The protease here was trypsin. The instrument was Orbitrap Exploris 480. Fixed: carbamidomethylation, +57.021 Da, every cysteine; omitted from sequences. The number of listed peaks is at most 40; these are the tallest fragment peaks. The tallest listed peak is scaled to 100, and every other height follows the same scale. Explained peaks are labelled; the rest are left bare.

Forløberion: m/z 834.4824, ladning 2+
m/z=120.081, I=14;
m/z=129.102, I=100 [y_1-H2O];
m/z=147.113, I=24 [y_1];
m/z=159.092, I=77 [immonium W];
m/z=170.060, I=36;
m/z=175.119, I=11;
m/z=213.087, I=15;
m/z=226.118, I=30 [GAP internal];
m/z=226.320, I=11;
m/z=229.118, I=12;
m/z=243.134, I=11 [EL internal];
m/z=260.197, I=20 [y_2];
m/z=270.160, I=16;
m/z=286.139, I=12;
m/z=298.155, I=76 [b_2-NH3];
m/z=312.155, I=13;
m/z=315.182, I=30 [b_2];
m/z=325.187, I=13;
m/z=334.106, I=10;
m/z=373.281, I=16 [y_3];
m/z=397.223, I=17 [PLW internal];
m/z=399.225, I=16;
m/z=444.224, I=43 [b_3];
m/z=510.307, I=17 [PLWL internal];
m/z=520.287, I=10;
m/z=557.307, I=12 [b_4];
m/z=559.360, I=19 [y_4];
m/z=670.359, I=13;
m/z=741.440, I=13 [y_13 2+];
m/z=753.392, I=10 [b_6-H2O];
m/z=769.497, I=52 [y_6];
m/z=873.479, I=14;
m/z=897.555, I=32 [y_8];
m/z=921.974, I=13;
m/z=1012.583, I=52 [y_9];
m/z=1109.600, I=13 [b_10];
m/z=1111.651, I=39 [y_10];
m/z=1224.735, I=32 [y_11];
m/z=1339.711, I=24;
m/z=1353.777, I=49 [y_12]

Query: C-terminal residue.
Lysine [K].

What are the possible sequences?
WKELVDGAPLWLLK - near certain

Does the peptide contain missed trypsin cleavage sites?
Yes, 1: after K2.